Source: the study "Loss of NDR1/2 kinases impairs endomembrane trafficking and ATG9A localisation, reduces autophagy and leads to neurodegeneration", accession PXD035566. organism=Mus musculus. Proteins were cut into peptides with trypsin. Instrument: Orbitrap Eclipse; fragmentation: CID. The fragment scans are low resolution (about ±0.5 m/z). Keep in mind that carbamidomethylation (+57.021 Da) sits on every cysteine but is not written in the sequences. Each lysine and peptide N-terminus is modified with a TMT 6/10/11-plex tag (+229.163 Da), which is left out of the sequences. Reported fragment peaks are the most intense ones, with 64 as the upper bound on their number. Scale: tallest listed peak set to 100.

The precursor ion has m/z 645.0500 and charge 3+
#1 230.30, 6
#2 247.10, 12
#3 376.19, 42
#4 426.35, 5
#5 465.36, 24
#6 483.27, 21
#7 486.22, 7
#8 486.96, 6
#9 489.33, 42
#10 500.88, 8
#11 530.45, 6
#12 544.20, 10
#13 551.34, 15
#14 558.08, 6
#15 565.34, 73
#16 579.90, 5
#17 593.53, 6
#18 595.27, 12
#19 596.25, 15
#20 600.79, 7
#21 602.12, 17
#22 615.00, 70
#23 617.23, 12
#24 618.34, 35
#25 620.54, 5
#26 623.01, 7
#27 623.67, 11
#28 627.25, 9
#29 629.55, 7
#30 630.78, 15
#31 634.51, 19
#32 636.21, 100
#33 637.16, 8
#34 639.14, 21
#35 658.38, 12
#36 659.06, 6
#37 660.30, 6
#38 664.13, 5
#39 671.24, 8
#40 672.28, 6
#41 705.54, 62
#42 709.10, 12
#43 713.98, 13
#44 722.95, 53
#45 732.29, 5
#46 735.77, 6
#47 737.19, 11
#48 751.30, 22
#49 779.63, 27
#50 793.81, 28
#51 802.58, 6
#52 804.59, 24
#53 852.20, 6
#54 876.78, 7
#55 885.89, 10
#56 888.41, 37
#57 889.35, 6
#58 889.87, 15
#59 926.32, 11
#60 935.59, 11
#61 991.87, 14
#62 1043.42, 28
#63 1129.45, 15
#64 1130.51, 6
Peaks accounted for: [(376.19, "y1 +K"), (489.33, "y2 +L"), (618.34, "y3 +E"), (705.54, "y4 +S"), (804.59, "y5 +V"), (623.67, "y9(2+)"), (465.36, "b6(2+)"), (500.88, "b7(2+) +A"), (1129.45, "b8 +E"), (565.34, "b8(2+)"), (615.00, "b9(2+) +V"), (722.95, "b11(2+) +SE"), (779.63, "b12(2+) +L"), (713.98, "b11-18(2+)"), (658.38, "b10(2+) or y10-18(2+)"), (639.14, "precursor-18(3+)"), (1130.51, "b8 13C")]
Assignment: TRLSLEAEVSELK, 0.99
Mods: only the fixed ones; Calculated mass: 1932.1297 Da; Precursor error: -0.8 ppm; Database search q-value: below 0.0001; Protein: Myosin-14 (Myh14, Q6URW6); Protein's organism: Mus musculus; Observed mass: 1932.128 Da